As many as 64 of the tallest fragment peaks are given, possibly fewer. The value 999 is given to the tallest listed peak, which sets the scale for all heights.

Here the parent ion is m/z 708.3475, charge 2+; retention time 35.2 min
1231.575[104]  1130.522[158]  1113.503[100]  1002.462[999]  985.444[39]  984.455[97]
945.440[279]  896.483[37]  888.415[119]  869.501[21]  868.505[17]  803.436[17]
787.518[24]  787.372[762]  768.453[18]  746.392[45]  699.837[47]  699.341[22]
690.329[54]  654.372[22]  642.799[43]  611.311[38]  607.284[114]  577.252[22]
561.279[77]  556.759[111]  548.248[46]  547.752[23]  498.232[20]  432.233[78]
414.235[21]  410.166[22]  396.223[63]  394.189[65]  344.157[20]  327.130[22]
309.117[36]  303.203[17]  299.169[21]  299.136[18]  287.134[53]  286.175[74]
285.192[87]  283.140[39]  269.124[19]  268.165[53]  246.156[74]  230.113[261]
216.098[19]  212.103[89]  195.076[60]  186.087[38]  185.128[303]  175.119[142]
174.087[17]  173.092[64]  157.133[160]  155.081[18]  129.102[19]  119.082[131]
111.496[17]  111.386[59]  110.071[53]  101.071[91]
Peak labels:
175.119: y1+
246.156: y2+
432.233: y3+
561.279: y4+
690.329: y5+
787.372: y6+
394.189: y6++
888.415: y7+
945.440: y8+
1002.462: y9+
1130.522: y10+
1231.575: y11+
185.128: b2+
286.175: b3+
414.235: b4+
984.455: b10+
985.444: y9-NH3+
1113.503: y10-NH3+
556.759: y10-H2O++
607.284: y11-H2O++
642.799: y12-H2O++
268.165: b3-H2O+
396.223: b4-H2O+
611.311: b7-H2O+
157.133: a2+
699.341: prec-H2O++
699.837: prec-NH3++
155.081: internal-AT-H2O
173.092: internal-AT
186.087: internal-QG
212.103: internal-TQ-H2O
216.098: internal-GGT
230.113: internal-TQ
269.124: internal-TQG-H2O
287.134: internal-TQG
344.157: internal-TQGG
101.071: immonium Q
Call: LATQGGTPEEWAR
Match probability: 0.99
Modified residues: none; Molecular formula: C61H94N18O21; Monoisotopic mass: 1414.6841 Da; Share of listed intensity explained: 84%; Cleavages seen: 11 of 12; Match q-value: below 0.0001; Protein: Putative cytochrome c-type biogenesis protein, CycH (Pden_0511, A1AZC9)

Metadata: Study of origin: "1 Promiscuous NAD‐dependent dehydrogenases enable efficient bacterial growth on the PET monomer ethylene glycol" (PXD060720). Sample source (organism): Paracoccus denitrificans SD1. Sample conditions: material: cells. The protease used was trypsin. These are HCD spectra acquired on Orbitrap Exploris 480.